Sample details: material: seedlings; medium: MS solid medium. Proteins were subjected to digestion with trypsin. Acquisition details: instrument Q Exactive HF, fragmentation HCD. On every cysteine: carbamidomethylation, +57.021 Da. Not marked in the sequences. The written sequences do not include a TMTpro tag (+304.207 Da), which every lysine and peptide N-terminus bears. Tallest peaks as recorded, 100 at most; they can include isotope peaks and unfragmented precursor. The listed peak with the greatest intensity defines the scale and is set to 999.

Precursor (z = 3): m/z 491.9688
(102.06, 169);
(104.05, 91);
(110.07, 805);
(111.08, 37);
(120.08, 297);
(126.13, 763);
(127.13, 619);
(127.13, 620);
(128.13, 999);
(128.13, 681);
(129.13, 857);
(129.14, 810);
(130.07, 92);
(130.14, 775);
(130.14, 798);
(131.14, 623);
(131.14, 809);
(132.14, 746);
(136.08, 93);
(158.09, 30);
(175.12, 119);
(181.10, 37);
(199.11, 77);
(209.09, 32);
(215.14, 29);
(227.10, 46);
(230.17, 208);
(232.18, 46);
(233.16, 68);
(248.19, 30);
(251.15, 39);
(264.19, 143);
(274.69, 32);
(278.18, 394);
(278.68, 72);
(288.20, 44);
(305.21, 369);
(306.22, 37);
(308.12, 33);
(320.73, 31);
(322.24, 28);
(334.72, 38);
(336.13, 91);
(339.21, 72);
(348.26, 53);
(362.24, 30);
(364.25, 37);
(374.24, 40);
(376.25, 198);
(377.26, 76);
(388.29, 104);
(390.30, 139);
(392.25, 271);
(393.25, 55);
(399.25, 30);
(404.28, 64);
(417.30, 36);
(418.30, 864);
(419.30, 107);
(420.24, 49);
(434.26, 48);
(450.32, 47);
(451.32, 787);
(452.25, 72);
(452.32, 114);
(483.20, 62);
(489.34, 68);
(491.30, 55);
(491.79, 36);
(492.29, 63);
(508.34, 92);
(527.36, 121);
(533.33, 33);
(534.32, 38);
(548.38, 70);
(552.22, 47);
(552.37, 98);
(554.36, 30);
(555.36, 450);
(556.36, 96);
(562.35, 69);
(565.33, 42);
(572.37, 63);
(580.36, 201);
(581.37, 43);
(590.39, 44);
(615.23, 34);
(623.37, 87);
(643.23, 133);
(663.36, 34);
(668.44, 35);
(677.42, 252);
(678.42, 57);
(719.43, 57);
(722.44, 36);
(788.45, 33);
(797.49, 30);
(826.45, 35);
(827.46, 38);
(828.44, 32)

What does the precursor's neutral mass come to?
1472.885 Da, the result of (m/z minus 1.00728) times 3.

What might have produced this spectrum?
LHLEPEK
Probability correct: 98%

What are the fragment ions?
451.32,y1 +K
580.36,y2 +E
677.42,y3 +P
339.21,y3^2+
418.30,b1 +L
555.36,b2 +H
278.18,b2^2+
668.44,b3 +L
334.72,b3^2+
797.49,b4 +E
399.25,b4^2+
562.35,y2-H2O
788.45,y4-H2O
390.30,a1
527.36,a2
199.11,EP-CO internal
209.09,EP-H2O internal
227.10,EP internal
251.15,HL internal
102.06,imm E
110.07,imm H
305.21,intact tag
126.13,tag reporter
127.13,tag reporter
127.13,tag reporter
128.13,tag reporter
128.13,tag reporter
129.13,tag reporter
129.14,tag reporter
130.14,tag reporter
130.14,tag reporter
131.14,tag reporter
131.14,tag reporter
132.14,tag reporter
111.08,imm H 13C
278.68,b2^2+ 13C
306.22,intact tag 13C
419.30,b1 13C
452.32,y1 13C
556.36,b2 13C
581.37,y2 13C
678.42,y3 13C

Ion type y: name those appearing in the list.
y1, y2 and y3.

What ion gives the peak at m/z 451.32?
The signal at m/z 451.32 corresponds to y1, namely the last residue (K), charge 1+.

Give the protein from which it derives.
Phragmoplastin DRP1C (DRP1C, Q8LF21), residues 496 to 502.

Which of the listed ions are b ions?
b1, b2, b3 and b4.